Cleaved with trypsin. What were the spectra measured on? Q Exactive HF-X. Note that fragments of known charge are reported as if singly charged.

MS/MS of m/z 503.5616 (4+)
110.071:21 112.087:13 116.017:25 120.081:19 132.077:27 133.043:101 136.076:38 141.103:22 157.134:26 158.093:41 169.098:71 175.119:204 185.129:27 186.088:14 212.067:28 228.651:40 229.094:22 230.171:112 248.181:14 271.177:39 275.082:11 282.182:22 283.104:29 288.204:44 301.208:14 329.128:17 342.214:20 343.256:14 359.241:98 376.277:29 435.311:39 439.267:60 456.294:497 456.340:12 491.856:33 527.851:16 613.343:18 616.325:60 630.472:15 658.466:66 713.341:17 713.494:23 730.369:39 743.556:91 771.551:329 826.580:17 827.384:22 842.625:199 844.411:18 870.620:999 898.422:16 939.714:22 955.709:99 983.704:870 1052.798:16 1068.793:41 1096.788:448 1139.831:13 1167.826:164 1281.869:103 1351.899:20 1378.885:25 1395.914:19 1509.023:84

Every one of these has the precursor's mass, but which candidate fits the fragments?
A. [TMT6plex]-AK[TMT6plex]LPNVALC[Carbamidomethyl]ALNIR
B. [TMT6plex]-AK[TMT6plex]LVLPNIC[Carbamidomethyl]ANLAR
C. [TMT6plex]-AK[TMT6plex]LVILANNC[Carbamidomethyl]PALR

[TMT6plex]-AK[TMT6plex]LVILANNC[Carbamidomethyl]PALR, choice C. Per candidate, the matched b and y ions number 5 for A, 7 for B and 17 for C.

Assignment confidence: 99%
Fragment matches:
m/z 112.09: immonium R-NH3
m/z 133.04: immonium C(cam)
m/z 141.10: internal PA-CO
m/z 157.13: internal LA-CO
m/z 158.09: y1-NH3+
m/z 169.10: internal PA
m/z 175.12: y1+
m/z 185.13: internal LA
m/z 186.09: internal AN
m/z 228.65: y4++
m/z 229.09: internal NN
m/z 230.17: cleaved tag
m/z 271.18: y2-NH3+
m/z 275.08: internal NC[Carbamidomethyl]
m/z 282.18: internal PAL
m/z 288.20: y2+
m/z 301.21: b1+
m/z 329.13: internal C[Carbamidomethyl]PA
m/z 342.21: y3-NH3+
m/z 359.24: y3+
m/z 439.27: y4-NH3+
m/z 456.29: y4+
m/z 616.33: y5+
m/z 630.47: a2+
m/z 658.47: b2+
m/z 713.34: y6-NH3+
m/z 730.37: y6+
m/z 743.56: a3+
m/z 771.55: b3+
m/z 827.38: y7-NH3+
m/z 842.63: a4+
m/z 844.41: y7+
m/z 870.62: b4+
m/z 898.42: y8-NH3+
m/z 955.71: a5+
m/z 983.70: b5+
m/z 1068.79: a6+
m/z 1096.79: b6+
m/z 1139.83: a7+
m/z 1167.83: b7+
m/z 1281.87: b8+
m/z 1378.89: b9-NH3+
m/z 1395.91: b9+